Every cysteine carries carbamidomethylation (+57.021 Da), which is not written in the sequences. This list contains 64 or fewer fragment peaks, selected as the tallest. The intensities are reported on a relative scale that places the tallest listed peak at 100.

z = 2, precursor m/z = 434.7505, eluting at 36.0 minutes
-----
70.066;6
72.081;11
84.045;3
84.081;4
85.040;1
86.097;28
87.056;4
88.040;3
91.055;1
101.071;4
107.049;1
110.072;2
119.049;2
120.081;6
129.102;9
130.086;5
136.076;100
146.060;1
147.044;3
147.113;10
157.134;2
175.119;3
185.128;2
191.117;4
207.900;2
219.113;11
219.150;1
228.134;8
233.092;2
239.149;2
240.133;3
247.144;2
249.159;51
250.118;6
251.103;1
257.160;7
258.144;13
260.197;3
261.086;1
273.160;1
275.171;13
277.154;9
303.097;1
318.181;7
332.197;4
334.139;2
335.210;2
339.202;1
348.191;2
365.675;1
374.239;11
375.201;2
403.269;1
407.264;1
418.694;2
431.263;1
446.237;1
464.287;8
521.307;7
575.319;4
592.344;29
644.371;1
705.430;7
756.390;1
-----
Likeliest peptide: YLAFVQK
Chance of being right: 0.99
Runners-up: none
Mods: none | Chemical formula: C43H65N9O10 | Monoisotopic mass: 867.4854 Da | Matched intensity: 84% | Cleavages seen: 6 of 6 | From protein: Beta-lactamase class B (RAM_02025, A0A9R0NQR1) | Position in protein: 226-232 | Organism: Amycolatopsis mediterranei | Neutral mass: 867.486 Da | Order not shown by the fragments: none
Ion assignments:
m/z 72.08: immonium V
m/z 84.05: immonium Q-NH3
m/z 84.08: immonium K-NH3
m/z 86.10: immonium L/I
m/z 101.07: immonium Q
m/z 120.08: immonium F
m/z 129.10: y_1-H2O
m/z 130.09: y_1-NH3
m/z 136.08: immonium Y
m/z 147.11: y_1
m/z 157.13: internal LA-CO
m/z 185.13: internal LA
m/z 191.12: internal AF-CO
m/z 219.11: internal AF
m/z 219.15: internal FV-CO
m/z 228.13: internal VQ
m/z 247.14: internal FV
m/z 249.16: a_2
m/z 257.16: y_2-H2O
m/z 258.14: y_2-NH3
m/z 275.17: y_2
m/z 277.15: b_2
m/z 318.18: internal AFV
m/z 332.20: internal LAF
m/z 348.19: b_3
m/z 374.24: y_3
m/z 375.20: internal FVQ
m/z 431.26: internal LAFV
m/z 446.24: internal AFVQ
m/z 521.31: y_4
m/z 575.32: y_5-NH3
m/z 592.34: y_5
m/z 705.43: y_6

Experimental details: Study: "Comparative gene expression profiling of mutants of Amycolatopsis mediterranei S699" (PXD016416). Species: Amycolatopsis mediterranei S699. Sample conditions: material: cells. Proteolysis: trypsin. Data acquired on Q Exactive.